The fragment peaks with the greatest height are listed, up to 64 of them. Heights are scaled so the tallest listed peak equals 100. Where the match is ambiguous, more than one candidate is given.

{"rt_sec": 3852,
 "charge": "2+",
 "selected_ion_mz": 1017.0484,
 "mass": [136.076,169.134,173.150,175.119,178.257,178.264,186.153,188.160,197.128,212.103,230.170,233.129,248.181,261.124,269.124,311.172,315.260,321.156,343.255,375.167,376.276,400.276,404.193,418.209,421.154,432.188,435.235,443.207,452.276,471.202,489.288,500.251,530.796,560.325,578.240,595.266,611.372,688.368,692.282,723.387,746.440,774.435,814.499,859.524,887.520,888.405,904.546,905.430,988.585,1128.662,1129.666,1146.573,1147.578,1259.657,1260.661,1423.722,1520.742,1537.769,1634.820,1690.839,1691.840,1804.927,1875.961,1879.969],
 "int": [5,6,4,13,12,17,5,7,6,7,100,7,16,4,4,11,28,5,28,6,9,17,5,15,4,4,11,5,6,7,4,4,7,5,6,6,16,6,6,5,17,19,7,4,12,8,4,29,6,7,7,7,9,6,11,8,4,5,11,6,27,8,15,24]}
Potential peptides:
* [+229.1629]-LGPNYLQIPVNC[+57.0215]PYR (confident)
PTMs: a TMT 6/10/11-plex tag on the N-terminus and carbamidomethylation on C12
Chemical formula: C90[13C]4H146N23[15N]O24S
Calculated monoisotopic mass: 2032.0767 Da
Error: +2.7 ppm
Matched intensity: 60%
Backbone bonds with an ion: 9 of 14
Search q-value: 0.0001
Measured neutral mass: 2032.082 Da
Identified fragments: imm. Y (136.076); y1 (175.119); whole tag (230.170); internal GPN (269.124); internal PVN (311.172); a1 (315.260); y2-NH3 (321.156); b1 (343.255); internal PNY (375.167); b2 (400.276); y3-NH3 (418.209); internal C[+57.0215]PY (421.154); internal GPNY (432.188); y3 (435.235); internal PVNC[+57.0215] (471.202); y4-NH3 (578.240); y4 (595.266); b4 (611.372); y5-NH3 (692.282); a5 (746.440); b5 (774.435); a6 (859.524); b6 (887.520); y7-NH3 (888.405); y7 (905.430); b8 (1128.662); b8 iso1 (1129.666); y9 (1146.573); y9 iso1 (1147.578); y10 (1259.657); y14 (1690.839)
Probably co-isolated: [+229.1629]-TGTAYTFFTPNNIK[+229.1629] [z=2] - y1 (376.276); b3 (489.288); b4 (560.325); b5 (723.387); y5 (814.499)

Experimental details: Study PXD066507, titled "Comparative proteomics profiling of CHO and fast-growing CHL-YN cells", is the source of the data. Sample species: Cricetulus griseus. Recorded for this sample: tmt channels: CHO-K1-IgG cells, CHL-YN-IgG cells, lung tissue (triplicates); fraction: 24. Proteolysis: trypsin. MS instrument: Orbitrap Fusion Lumos | fragmentation: HCD.